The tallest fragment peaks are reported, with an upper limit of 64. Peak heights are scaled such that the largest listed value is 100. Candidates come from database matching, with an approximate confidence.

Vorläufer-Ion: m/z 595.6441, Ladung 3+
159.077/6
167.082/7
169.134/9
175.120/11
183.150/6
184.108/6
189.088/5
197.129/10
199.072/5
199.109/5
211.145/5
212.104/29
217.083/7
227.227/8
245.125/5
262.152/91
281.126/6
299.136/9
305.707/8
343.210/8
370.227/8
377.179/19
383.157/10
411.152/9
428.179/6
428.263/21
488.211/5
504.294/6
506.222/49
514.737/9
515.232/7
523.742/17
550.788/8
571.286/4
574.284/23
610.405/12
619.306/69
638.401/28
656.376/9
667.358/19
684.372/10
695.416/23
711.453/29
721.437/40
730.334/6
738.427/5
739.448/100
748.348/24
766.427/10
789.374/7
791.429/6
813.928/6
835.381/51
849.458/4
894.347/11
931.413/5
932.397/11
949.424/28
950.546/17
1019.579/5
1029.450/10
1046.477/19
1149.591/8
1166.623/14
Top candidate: ASLRPLTPNSEIEDSR, probability 0.99
Modified residues: none | Formula: C74H125N23O28 | Mass error: +2.3 ppm | Explained intensity: 79% | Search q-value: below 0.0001 | Order not fixed by the main ion series: A1-S2, L3-R4, P5-L6
Peak identities:
  159.077 b2
  175.120 y1
  183.150 internal-PL-CO
  184.108 internal-PN-CO
  189.088 internal-SE-CO
  199.072 internal-SE-H2O
  199.109 internal-TP
  211.145 internal-PL
  212.104 internal-PN
  217.083 internal-SE
  245.125 y2-NH3
  262.152 y2
  281.126 internal-PNS-H2O
  299.136 internal-PNS
  370.227 b7++
  377.179 y3
  428.179 internal-PNSE
  428.263 b4
  488.211 y4-H2O
  506.222 y4
  514.737 y9-H2O++
  515.232 y9-NH3++
  523.742 y9++
  610.405 a6
  619.306 y5
  638.401 b6
  711.453 a7
  721.437 b7-H2O
  730.334 y6-H2O
  739.448 b7
  748.348 y6
  813.928 y14++
  835.381 y7
  931.413 y8-H2O
  932.397 y8-NH3
  949.424 y8
  950.546 b9
  1029.450 y9-NH3
  1046.477 y9
  1149.591 b11-NH3
  1166.623 b11

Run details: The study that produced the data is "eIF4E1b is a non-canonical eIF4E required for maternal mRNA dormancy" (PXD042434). Sample origin: Danio rerio. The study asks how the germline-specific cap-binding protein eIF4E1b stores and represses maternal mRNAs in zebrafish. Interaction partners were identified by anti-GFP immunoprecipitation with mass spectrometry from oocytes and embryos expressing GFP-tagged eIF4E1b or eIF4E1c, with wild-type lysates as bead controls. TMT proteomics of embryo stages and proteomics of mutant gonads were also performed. Digestion protease: trypsin. The peptide ions were fragmented by HCD.